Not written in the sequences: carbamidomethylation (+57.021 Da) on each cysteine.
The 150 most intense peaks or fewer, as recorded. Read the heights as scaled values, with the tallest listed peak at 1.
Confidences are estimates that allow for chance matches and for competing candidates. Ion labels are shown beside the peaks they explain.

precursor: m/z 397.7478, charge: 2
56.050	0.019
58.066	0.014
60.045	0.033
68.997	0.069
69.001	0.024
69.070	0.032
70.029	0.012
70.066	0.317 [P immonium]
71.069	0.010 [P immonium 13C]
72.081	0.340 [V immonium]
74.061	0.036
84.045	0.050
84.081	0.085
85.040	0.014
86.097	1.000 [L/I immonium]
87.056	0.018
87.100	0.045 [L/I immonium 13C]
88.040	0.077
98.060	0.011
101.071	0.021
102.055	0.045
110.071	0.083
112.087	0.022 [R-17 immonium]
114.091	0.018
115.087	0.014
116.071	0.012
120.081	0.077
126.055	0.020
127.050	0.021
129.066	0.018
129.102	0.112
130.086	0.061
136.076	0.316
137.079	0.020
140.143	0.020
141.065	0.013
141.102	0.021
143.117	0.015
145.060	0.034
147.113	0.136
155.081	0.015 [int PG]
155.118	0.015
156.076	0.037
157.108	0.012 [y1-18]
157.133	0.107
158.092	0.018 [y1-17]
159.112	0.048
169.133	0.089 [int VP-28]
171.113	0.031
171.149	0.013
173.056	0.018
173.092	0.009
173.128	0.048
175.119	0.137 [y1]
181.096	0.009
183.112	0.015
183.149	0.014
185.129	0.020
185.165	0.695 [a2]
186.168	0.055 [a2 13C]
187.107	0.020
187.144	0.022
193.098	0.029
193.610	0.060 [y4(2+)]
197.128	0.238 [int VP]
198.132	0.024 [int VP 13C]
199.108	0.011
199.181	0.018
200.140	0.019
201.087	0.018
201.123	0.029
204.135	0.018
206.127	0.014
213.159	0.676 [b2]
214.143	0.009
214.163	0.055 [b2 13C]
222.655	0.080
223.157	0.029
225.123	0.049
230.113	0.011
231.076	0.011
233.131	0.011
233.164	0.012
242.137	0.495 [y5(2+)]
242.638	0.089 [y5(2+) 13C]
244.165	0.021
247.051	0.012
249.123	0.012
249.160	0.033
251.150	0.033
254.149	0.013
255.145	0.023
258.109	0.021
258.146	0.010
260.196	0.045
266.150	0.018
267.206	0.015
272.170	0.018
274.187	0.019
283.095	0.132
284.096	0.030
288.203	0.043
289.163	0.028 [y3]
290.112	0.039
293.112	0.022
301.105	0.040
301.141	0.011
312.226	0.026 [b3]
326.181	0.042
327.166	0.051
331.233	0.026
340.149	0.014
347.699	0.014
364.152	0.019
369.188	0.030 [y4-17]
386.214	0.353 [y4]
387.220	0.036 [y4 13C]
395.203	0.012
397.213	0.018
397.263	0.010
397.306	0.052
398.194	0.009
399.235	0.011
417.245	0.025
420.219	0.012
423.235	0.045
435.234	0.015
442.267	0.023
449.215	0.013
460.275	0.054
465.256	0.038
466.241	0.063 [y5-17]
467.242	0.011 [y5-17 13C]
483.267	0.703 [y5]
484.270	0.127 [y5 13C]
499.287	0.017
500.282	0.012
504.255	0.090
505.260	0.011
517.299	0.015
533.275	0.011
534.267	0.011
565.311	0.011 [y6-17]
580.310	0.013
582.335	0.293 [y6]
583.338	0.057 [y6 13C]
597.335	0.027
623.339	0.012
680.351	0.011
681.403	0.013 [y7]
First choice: IVVPPGGR
ID confidence: 99%
Monoisotopic mass: 793.4810 Da; Intensity explained: 62%; Bond coverage: 6 of 7; Protein's organism: Danio rerio; Observed mass: 793.481 Da; Order not fixed by the main ion series: none

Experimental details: Derived from Danio rerio. The sample: material: whole brain homogenate. Digest: trypsin. Tandem mass spectra were obtained on Q Exactive.